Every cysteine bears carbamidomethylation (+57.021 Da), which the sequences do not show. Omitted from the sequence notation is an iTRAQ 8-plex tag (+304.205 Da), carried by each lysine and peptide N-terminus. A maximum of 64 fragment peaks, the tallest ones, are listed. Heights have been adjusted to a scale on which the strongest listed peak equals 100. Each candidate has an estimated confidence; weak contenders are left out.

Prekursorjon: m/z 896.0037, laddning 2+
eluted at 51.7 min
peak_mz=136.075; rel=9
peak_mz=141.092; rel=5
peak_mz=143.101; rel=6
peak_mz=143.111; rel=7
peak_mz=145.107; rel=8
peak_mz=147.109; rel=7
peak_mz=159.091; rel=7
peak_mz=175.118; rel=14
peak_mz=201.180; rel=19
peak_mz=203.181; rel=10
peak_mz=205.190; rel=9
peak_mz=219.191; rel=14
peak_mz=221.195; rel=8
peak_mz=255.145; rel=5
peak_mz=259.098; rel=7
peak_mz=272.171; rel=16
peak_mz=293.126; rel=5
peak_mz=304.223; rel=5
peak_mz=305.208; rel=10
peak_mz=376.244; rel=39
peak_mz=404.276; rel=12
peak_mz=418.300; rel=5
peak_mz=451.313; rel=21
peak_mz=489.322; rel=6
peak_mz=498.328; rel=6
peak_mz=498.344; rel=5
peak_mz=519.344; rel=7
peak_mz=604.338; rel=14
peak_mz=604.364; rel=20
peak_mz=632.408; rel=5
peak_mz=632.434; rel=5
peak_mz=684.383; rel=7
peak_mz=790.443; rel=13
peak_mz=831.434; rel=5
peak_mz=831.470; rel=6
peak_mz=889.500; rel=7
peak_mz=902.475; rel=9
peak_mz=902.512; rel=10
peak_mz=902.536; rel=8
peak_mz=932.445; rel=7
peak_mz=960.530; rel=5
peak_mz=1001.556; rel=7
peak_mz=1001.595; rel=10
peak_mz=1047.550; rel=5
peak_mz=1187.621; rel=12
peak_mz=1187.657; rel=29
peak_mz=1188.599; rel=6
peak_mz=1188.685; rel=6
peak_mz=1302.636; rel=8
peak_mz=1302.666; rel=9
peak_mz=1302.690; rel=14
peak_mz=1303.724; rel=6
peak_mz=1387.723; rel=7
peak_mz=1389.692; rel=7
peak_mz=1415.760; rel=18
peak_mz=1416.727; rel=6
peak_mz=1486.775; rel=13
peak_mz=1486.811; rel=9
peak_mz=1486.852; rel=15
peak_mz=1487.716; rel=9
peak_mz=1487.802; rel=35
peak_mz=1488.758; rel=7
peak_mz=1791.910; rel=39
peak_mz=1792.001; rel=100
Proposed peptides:
1) AIDWVAFGEIIPR - 99%
Mods: only the fixed ones
Molecular formula: C78[13C]7H131N20[15N]O21
Theoretical neutral mass: 1790.0034 Da
Precursor mass error: -5.9 ppm
Intensity explained: 28%
Bonds covered: 9 of 12
Organism: Felis catus
Neutral mass: 1789.993 Da
Order not fixed by the main ion series: F7-E9
Fragment matches:
immonium W	159.09
y1	175.12
y2-NH3	255.15
y2	272.17
b1	376.24
y4	498.34
b3	604.36
b4	790.44
y7	831.47
b5	889.50
y8	902.51
b6	960.53
y9	1001.60
y10	1187.66
y11	1302.69
y12	1415.76

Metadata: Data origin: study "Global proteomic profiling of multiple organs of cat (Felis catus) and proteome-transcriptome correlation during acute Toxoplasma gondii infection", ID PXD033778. In terms of species, the sample is from Felis catus. The sample: time: 7 days post-infection. The digesting enzyme was trypsin. Source instrument: TripleTOF 5600.